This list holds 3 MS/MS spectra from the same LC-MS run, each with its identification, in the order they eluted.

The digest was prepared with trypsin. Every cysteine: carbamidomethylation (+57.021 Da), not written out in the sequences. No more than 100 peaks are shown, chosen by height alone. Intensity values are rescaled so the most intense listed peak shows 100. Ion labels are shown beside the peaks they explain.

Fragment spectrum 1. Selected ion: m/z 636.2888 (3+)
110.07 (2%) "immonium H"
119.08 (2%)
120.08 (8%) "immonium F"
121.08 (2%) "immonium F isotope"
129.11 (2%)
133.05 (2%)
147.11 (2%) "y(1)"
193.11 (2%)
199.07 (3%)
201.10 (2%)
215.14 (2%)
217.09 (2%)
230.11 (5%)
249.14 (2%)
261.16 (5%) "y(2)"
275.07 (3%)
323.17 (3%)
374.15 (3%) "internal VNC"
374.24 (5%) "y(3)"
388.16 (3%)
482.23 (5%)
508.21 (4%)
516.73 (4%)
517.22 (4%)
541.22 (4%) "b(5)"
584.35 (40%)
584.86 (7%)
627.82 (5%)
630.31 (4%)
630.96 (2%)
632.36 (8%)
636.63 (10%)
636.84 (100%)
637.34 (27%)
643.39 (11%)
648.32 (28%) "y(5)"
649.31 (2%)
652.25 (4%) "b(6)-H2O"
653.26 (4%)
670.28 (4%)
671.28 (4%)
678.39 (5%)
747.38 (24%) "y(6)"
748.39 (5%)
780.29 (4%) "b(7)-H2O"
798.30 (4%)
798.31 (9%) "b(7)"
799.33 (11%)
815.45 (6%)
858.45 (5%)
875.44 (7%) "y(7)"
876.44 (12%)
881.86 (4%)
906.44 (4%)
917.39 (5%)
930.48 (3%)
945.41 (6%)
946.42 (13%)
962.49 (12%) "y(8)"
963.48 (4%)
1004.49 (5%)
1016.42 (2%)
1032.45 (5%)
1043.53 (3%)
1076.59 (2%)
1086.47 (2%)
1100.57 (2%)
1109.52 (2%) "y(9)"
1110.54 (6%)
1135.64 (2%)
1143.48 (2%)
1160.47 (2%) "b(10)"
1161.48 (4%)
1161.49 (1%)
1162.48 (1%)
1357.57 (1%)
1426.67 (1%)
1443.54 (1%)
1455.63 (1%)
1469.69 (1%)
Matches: {"GQHMSEQFSQVNCLNK": 0.99}
Modifications: only the fixed ones | Chemical formula: C78H123N25O27S2 | Calculated mass: 1905.8462 Da | Cleavages seen: 9 of 15

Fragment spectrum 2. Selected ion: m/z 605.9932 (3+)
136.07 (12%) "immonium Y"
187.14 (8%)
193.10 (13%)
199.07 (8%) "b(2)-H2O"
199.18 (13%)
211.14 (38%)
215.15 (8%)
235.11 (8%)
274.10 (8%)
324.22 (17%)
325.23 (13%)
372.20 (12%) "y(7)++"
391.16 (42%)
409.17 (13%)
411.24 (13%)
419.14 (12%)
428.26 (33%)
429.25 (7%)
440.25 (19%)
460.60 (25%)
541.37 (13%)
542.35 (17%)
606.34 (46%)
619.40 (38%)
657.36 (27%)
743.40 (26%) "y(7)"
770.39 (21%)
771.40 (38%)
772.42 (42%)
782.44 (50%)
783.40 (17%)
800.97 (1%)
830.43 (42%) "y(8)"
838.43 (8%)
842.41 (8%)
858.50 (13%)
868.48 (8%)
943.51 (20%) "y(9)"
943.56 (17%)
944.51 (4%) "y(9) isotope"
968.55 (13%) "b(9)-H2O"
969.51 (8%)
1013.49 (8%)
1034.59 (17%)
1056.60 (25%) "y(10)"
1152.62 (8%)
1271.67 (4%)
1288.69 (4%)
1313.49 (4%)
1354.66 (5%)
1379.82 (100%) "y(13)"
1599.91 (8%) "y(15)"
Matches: {"ESGYPLIILSHGLGGFR": 0.90}
Modifications: none | Chemical formula: C84H130N22O23 | Calculated mass: 1814.9679 Da | Cleavages seen: 6 of 16

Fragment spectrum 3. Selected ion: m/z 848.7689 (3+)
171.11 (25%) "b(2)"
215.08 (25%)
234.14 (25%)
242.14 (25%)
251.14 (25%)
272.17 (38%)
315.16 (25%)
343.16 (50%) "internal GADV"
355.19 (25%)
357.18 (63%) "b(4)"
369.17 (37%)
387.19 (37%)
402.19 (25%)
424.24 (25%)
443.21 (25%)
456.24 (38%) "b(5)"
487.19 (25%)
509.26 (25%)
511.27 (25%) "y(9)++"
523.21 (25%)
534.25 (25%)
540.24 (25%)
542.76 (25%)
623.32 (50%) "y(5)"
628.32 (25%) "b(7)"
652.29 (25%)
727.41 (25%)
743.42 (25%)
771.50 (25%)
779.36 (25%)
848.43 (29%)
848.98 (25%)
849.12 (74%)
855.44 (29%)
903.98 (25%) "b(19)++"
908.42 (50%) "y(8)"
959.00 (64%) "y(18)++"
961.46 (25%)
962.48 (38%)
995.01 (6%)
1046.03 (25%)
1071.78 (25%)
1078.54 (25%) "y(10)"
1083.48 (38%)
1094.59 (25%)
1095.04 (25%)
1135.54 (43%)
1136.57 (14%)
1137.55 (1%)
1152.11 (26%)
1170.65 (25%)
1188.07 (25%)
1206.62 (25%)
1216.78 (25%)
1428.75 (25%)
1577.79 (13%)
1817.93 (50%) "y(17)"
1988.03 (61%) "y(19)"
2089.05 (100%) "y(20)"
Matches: {"LGADVTAVEFLGHVGGIGIDM[Oxidation]EISK": 0.90}
Modifications: oxidation on M21 | Chemical formula: C112H182N28O37S | Calculated mass: 2543.2941 Da | Cleavages seen: 11 of 24